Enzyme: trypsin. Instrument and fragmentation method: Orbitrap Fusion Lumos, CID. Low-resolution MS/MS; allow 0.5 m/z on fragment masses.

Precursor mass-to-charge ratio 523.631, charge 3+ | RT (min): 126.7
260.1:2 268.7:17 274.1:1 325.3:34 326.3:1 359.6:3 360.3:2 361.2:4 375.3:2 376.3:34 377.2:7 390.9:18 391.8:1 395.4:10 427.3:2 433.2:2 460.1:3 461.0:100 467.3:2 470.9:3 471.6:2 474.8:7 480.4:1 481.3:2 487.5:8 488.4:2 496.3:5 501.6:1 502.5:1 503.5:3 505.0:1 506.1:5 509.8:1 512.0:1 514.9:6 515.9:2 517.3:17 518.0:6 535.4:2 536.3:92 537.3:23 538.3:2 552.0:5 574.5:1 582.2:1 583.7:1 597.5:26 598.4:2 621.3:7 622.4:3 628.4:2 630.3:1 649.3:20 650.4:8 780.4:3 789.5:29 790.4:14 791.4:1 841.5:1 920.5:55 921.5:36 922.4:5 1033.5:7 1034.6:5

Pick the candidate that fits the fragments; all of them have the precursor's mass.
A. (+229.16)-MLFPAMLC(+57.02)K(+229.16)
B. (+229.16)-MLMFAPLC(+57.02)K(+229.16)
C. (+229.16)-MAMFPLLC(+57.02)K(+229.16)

A - (+229.16)-MLFPAMLC(+57.02)K(+229.16). b and y ions with a match: 13 for A, 9 for B and 9 for C.

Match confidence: 99%
Assigned peaks: 268.7 [y2 2+], 325.3 [y3 2+], 361.2 [b1], 376.3 [y1], 377.2 [y1 M+1], 390.9 [y4 2+], 395.4 [b5 2+], 461.0 [b6 2+], 474.8 [y6 2+], 517.3 [b7 2+], 536.3 [y2], 537.3 [y2 M+1], 597.5 [b8 2+], 621.3 [b3], 622.4 [b3 M+1], 649.3 [y3], 650.4 [y3 M+1], 780.4 [y4], 789.5 [b5], 790.4 [b5 M+1], 920.5 [b6], 921.5 [b6 M+1], 1033.5 [b7], 1034.6 [b7 M+1]